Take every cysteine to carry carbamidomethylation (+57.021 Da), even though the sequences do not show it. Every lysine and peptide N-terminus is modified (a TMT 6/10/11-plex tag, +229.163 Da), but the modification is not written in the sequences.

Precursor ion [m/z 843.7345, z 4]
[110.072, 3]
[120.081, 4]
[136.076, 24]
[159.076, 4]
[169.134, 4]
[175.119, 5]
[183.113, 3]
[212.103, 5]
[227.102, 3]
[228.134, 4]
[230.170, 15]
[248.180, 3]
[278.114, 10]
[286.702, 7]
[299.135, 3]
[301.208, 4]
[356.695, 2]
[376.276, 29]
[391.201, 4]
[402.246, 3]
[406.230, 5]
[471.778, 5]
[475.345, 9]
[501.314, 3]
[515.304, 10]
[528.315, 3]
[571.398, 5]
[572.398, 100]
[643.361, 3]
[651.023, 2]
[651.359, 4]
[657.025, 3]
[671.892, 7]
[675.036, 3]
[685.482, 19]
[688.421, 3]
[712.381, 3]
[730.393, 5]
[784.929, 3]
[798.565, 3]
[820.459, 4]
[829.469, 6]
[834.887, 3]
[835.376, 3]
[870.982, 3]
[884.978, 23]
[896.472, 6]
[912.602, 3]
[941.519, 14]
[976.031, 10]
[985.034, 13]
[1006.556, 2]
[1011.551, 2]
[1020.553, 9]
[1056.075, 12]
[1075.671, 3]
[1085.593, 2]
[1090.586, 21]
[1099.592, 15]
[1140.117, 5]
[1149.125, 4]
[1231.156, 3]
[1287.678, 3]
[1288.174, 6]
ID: AVDQSVLLMRPEAELSAASVYNLLPVK (prob. 0.99)
Modifications: only the fixed ones
Chemical formula: C146[13C]8H257N35[15N]2O44S
Error: +4.4 ppm
Intensity explained: 82%
Bond coverage: 21 of 26
Protein's organism: Felis catus
Precursor neutral mass: 3370.909 Da
Order not shown by the fragments: V2-D3, L7-R10, P11-E12
Matched peaks: 572.398 [y3] | 376.276 [y1] | 136.076 [imm Y] | 884.978 [b14^2] | 1090.586 [b19-H2O^2] | 685.482 [y4] | 230.170 [whole tag] | 1099.592 [b19^2] | 941.519 [b15^2] | 985.034 [b16^2] | 1056.075 [b18^2] | 976.031 [b16-H2O^2] | 278.114 [int. YN] | 515.304 [b3] | 475.345 [y2] | 1020.553 [b17^2] | 286.702 [y3^2] | 671.892 [b10^2] | 1288.174 [b22^2 M+1] | 829.469 [b6] | 1140.117 [b20-H2O^2] | 730.393 [b5] | 391.201 [int. YNL] | 820.459 [b13^2] | 228.134 [int. NL] | 301.208 [b1] | 1149.125 [b20^2] | 159.076 [int. SA] | 1287.678 [b22^2] | 712.381 [b5-H2O] | 784.929 [b12^2] | 798.565 [y5] | 1075.671 [y7] | 643.361 [b4] | 912.602 [y6] | 227.102 [int. PE] | 1011.551 [b17-H2O^2]

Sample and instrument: Origin (species): Felis catus. Sample details: material: serum. Proteolysis was carried out with trypsin. Instrument: Q Exactive.